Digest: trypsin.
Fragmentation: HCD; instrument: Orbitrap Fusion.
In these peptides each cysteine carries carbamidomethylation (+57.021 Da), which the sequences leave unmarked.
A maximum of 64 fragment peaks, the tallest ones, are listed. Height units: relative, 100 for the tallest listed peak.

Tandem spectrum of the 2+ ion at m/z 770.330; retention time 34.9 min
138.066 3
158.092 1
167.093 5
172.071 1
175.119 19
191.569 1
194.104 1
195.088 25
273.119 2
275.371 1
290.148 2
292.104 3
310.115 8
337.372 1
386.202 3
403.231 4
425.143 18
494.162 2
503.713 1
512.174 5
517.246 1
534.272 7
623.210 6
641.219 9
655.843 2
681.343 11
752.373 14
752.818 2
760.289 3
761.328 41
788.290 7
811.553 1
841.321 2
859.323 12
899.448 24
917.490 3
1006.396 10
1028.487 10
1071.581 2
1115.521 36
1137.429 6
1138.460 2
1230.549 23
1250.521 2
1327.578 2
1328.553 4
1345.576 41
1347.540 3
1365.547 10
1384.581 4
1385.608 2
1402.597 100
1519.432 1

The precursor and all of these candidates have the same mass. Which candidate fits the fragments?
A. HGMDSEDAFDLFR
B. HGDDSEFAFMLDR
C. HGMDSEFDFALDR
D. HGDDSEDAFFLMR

HGDDSEFAFMLDR, option B.

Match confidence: high
Peak assignments:
158.092  y1-NH3
167.093  a2
175.119  y1
195.088  b2
273.119  y2-NH3
290.148  y2
292.104  b3-H2O
310.115  b3
386.202  y3-NH3
403.231  y3
425.143  b4
494.162  b5-H2O
512.174  b5
517.246  y4-NH3
534.272  y4
623.210  b6-H2O
641.219  b6
681.343  y5
752.373  y6
760.289  a7
761.328  parent-H2O^2
788.290  b7
841.321  b8-H2O
859.323  b8
899.448  y7
1006.396  b9
1028.487  y8
1115.521  y9
1137.429  b10
1230.549  y10
1250.521  b11
1327.578  y11-H2O
1328.553  y11-NH3
1345.576  y11
1347.540  b12-H2O
1365.547  b12
1384.581  y12-H2O
1402.597  y12